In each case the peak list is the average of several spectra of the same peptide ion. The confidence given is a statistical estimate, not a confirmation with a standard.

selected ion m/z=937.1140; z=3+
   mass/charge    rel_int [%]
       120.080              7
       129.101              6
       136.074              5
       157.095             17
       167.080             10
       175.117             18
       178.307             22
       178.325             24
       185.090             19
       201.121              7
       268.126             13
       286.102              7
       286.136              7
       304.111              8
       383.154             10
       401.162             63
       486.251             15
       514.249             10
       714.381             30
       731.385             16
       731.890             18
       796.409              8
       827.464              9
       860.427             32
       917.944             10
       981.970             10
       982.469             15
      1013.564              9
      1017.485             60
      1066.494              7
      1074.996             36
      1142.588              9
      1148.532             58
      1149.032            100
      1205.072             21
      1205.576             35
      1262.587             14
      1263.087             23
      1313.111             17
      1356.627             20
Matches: {"PSTDIFDAQDEEYRESVLPSNVAAR": "99%"}
Marked peaks:
m/z 120.080: F immonium
m/z 136.074: Y immonium
m/z 157.095: a2
m/z 167.080: b2-18
m/z 175.117: y1
m/z 185.090: b2
m/z 268.126: b3-18
m/z 286.102: int(STD-18)
m/z 286.136: b3
m/z 304.111: int(STD)
m/z 383.154: b4-18
m/z 401.162: b4
m/z 486.251: a5
m/z 514.249: b5
m/z 714.381: y7
m/z 731.385: y13^2+
m/z 731.890: y13^2+ isotope
m/z 827.464: y8
m/z 860.427: y15^2+
m/z 917.944: y16^2+
m/z 981.970: y17^2+
m/z 982.469: y17^2+ isotope
m/z 1013.564: y10
m/z 1017.485: y18^2+
m/z 1066.494: y19-17^2+
m/z 1074.996: y19^2+
m/z 1148.532: y20^2+
m/z 1149.032: y20^2+ isotope
m/z 1205.072: y21^2+
m/z 1205.576: y21^2+ isotope
m/z 1262.587: y22^2+
m/z 1263.087: y22^2+ isotope
m/z 1313.111: y23^2+
m/z 1356.627: y24^2+

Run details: The sample analysed here came from Escherichia coli. The spectra were recorded with HCD fragmentation.